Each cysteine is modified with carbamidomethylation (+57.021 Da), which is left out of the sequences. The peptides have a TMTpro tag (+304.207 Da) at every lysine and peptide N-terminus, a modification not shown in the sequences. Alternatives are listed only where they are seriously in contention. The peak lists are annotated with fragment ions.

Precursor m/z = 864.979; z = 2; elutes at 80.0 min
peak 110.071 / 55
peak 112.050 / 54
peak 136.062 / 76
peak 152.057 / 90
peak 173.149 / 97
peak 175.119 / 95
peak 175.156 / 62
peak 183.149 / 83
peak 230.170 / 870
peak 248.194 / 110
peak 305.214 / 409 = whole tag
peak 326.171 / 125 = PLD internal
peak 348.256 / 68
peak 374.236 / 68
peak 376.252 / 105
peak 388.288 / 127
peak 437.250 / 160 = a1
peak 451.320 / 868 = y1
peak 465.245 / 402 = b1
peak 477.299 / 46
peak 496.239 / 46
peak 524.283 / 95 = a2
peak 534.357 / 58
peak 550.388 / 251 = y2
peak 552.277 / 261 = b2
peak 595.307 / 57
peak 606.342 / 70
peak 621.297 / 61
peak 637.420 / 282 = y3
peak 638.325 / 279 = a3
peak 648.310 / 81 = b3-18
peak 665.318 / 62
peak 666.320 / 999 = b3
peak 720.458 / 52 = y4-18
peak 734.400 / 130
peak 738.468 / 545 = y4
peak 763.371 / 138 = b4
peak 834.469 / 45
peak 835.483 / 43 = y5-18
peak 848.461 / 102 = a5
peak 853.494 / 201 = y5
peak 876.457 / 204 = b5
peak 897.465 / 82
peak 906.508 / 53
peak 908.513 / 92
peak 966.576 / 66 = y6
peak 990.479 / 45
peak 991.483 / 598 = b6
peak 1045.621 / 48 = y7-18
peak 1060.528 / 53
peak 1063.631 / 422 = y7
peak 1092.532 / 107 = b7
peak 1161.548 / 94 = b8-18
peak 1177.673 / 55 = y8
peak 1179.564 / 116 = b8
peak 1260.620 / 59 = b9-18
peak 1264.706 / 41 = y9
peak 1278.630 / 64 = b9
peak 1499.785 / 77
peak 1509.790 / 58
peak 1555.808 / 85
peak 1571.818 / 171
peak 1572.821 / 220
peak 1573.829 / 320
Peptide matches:
1. CSNPLDTSVK (99%)
Chemical formula: C61[13C]14H127N15[15N]4O24S
Monoisotopic mass: 1727.9373 Da
Backbone bonds with an ion: 9 of 9
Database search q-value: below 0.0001
From protein: CTP synthase 1 (CTPS1, P17812)
Organism: Homo sapiens

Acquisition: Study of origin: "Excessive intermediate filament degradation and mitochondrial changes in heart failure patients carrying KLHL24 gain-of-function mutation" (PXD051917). Taxon: Homo sapiens. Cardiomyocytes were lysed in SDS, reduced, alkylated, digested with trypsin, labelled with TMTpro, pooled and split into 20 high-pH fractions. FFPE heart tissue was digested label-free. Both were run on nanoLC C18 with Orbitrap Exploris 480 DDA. Protease for the digest: trypsin. The mass spectrometer used was Orbitrap Exploris 480, with HCD as the fragmentation method.